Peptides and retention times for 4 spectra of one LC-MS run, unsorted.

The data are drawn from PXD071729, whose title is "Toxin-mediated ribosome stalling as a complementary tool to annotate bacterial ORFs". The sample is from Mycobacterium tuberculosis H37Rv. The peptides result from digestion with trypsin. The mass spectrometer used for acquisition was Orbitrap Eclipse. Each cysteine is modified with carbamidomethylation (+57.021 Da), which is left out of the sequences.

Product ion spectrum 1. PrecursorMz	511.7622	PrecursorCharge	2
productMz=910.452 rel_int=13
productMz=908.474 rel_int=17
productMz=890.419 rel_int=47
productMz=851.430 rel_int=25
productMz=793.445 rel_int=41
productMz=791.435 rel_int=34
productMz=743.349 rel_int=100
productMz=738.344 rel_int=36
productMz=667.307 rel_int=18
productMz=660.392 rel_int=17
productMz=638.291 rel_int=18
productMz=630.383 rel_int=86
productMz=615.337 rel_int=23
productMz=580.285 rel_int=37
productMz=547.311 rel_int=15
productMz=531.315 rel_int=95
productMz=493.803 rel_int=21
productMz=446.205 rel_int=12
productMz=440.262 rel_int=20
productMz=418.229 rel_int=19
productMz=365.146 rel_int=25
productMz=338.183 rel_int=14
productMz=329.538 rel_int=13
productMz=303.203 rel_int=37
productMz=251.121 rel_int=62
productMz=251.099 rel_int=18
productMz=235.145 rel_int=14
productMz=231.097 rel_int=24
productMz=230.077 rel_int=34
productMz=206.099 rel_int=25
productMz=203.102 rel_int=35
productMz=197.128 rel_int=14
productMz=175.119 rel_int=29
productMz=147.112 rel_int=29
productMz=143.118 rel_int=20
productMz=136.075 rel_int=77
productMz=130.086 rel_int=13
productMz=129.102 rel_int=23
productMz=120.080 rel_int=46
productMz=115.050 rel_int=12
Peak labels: y1 = 147.112, y3 = 303.203, y4 = 418.229, y5 = 531.315, y6 = 630.383, y7 = 793.445, y8 = 908.474, b2 = 115.050, b3 = 230.077, y1-H2O = 129.102, y1-NH3 = 130.086, Imm-Y = 136.075
Candidate peptides:
#1 GGDYVLDGVK (confident, 99%)
Eluted at 59.6 min

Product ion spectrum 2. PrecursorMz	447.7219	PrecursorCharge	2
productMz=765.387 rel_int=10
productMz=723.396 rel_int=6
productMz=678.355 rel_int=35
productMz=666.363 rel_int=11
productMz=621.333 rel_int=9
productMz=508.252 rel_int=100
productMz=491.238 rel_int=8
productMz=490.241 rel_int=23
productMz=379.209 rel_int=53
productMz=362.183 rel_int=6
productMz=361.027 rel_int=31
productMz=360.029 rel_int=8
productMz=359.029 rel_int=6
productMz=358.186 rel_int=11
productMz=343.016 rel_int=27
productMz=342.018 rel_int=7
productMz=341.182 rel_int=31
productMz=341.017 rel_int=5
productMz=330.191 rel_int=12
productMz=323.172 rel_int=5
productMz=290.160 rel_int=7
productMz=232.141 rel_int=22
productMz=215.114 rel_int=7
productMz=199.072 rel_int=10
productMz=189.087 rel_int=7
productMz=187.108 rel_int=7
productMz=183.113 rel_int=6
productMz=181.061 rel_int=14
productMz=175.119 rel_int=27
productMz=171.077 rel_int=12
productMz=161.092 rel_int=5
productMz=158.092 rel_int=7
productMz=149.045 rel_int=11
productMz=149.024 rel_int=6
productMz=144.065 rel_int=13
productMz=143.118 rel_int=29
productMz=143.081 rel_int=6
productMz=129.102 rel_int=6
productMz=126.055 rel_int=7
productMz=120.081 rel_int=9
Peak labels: y1 = 175.119, y2 = 232.141, y3 = 379.209, y4 = 508.252, y5 = 621.333, y6 = 678.355, y7 = 765.387, y1-NH3 = 158.092, y2-NH3 = 215.114, y3-NH3 = 362.183, y4-H2O = 490.241, b2-H2O = 199.072, a2 = 189.087, Imm-F = 120.081
Candidate peptides:
#1 ESGIEFGR (confident, 99%)
Eluted at 48.7 min

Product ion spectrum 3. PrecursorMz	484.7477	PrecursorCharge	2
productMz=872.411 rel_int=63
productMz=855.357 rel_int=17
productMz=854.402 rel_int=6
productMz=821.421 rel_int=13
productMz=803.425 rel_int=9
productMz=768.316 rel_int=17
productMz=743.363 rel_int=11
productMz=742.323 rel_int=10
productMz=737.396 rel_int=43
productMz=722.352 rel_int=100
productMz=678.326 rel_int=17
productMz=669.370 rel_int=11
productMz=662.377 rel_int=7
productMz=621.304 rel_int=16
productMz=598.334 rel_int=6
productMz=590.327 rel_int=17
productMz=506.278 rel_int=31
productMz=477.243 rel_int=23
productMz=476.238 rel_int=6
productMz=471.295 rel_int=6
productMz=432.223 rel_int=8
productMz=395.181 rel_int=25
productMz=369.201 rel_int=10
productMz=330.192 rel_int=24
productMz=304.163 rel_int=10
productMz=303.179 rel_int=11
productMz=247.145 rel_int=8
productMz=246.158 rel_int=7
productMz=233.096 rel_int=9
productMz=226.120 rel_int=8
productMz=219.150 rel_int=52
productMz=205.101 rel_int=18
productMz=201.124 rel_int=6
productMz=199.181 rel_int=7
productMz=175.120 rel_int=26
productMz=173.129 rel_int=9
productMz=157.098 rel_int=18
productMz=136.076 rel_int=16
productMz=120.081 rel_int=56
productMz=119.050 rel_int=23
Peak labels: y1 = 175.120, y4 = 506.278, y5 = 621.304, y6 = 722.352, y7 = 821.421, b2 = 247.145, a2 = 219.150, precursor-NH3++ = 476.238, Imm-F = 120.081
Candidate peptides:
#1 FVTDTMVR (confident, 99%)
Eluted at 56.5 min

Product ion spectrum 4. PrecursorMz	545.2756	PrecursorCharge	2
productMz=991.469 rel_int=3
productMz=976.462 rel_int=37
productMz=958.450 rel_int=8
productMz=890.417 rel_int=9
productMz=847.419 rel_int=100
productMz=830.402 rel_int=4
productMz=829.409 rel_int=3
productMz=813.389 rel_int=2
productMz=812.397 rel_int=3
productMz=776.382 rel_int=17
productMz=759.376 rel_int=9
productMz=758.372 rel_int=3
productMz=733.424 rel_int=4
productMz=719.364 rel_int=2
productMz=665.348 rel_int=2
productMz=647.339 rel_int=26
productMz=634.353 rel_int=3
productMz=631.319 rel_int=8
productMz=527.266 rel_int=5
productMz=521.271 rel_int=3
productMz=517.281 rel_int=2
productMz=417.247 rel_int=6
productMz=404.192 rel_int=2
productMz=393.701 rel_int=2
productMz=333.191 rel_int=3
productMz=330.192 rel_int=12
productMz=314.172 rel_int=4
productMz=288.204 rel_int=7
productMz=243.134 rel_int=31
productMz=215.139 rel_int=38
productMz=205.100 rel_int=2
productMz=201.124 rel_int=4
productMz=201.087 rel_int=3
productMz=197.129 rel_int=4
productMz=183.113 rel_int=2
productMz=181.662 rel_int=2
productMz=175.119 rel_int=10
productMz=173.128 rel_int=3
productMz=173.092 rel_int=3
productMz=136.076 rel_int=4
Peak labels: y1 = 175.119, y2 = 288.204, y3 = 417.247, y5 = 647.339, y6 = 776.382, y7 = 847.419, y8 = 976.462, b2 = 243.134, b3 = 314.172, y6-H2O = 758.372, y7-H2O = 829.409, y8-H2O = 958.450, a2 = 215.139, internal EA-CO = 173.092, internal EA = 201.087
Candidate peptides:
#1 IEAETEELR (confident, 99%)
Probable co-eluting peptide: VTMQNLNDR, charge 2, m/z 545.77; its peaks: b2 = 201.124, y3 = 404.192, y5 = 631.319, y6 = 759.376, y7 = 890.417, y8 = 991.469
Eluted at 43.1 min